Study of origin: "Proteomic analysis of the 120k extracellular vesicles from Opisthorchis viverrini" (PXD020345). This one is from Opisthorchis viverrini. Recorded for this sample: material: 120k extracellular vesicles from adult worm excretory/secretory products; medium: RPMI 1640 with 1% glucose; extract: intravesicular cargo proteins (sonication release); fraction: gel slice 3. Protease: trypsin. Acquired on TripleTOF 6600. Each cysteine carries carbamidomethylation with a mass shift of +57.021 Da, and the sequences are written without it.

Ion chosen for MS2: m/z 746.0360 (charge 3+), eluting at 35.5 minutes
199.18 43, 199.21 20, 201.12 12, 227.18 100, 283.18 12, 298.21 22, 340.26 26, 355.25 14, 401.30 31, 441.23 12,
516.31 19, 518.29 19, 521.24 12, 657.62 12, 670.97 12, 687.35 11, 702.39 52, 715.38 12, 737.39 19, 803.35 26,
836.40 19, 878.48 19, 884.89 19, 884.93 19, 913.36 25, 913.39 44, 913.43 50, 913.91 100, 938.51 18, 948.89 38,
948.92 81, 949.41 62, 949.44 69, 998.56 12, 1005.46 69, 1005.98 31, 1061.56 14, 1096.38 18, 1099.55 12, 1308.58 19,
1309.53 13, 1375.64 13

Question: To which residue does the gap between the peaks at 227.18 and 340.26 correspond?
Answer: The peaks are 113.08 apart, matching leucine or isoleucine (L/I) with residue mass 113.08.

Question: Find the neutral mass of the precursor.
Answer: 2235.086 Da, i.e. (m/z − 1.00728) × 3.

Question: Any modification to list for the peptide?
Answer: No reportable modification.

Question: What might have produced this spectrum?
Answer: LLIAGYDDYNCHVWDLLR
Certainty: secure

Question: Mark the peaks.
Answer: 401.30 [y(3)], 516.31 [y(4)], 702.39 [y(5)], 938.51 [y(7)], 1375.64 [y(10)], 803.35 [y(12) 2+], 884.89 [y(13) 2+], 913.39 [y(14) 2+], 948.92 [y(15) 2+], 1005.46 [y(16) 2+], 227.18 [b(2)], 340.26 [b(3)], 199.18 [a(2)], 298.21 [internal LIA], 949.41 [y(15) 2+ isotope], 949.44 [y(15) 2+ isotope], 1005.98 [y(16) 2+ isotope]

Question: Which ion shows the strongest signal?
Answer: m/z 227.18 is labelled b(2), which refers to the first 2 residues (LL), charge 1+.